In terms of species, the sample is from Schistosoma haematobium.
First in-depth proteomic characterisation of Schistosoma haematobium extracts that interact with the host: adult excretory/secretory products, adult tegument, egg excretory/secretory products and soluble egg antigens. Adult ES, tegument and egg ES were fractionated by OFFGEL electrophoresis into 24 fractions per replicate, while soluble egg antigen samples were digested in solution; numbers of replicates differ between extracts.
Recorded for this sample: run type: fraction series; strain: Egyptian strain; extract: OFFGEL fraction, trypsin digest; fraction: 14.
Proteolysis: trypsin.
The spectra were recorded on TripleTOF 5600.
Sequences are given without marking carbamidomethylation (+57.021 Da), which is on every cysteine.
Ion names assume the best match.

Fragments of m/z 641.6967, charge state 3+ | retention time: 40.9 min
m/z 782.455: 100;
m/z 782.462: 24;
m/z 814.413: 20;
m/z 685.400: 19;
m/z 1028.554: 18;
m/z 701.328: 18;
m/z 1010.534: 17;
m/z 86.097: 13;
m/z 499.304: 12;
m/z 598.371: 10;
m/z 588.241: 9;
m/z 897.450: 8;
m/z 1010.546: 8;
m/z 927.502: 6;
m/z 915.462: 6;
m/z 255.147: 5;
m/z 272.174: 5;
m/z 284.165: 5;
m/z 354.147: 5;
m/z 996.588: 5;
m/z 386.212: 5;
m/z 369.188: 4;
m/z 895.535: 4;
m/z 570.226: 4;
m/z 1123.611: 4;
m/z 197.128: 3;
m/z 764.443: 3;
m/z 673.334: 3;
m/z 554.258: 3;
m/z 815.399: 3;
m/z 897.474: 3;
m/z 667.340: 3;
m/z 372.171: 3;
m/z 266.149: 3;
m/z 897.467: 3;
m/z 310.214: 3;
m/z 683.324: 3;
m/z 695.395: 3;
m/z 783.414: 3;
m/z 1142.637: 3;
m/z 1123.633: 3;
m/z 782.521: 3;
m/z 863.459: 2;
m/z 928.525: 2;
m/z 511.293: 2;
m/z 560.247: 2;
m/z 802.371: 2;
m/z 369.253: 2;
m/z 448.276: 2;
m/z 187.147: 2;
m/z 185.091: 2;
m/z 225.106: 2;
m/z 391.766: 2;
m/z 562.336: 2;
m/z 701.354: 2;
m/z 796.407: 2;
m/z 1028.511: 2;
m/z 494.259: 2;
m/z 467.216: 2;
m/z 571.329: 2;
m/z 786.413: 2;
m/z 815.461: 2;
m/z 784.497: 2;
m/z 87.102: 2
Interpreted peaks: {"y2 +PR": 272.174, "y3 +N": 386.212, "y4 +I": 499.304, "y5 +V": 598.371, "y6 +S": 685.400, "y7 +P": 782.455, "y8 +L": 895.535, "y8^2": 448.276, "y9 +T": 996.588, "b3 +FSH": 372.171, "b5 +SE": 588.241, "b6 +I": 701.328, "b7 +I": 814.413, "b8 +L": 927.502, "b9 +T": 1028.554, "b10^2 +L": 571.329, "y2-NH3": 255.147, "y3-NH3": 369.188, "y7-H2O": 764.443, "b5-H2O": 570.226, "b6-H2O": 683.324, "b7-H2O": 796.407, "b9-H2O": 1010.534, "b10-H2O": 1123.611, "a5": 560.247, "a6": 673.334, "a7": 786.413, "int(PS)": 185.091, "int(PSV-H2O)": 266.149, "int(PSV)": 284.165, "int(HSE)": 354.147, "int(PSVIN)": 511.293, "immonium L/I": 86.097, "immonium L/I 13C": 87.102}
Ranking:
1. FSHSEIILTLPSVINPR (confidence 99%)
Modified residues: none | Chemical formula: C88H143N23O25 | Precursor error: +3.0 ppm | Bonds covered: 12 of 16 | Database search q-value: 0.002 | Protein match: Vacuolar protein sorting-associated protein 26A (VPS26A_1, A0A922LWA4) | Residues: 153-169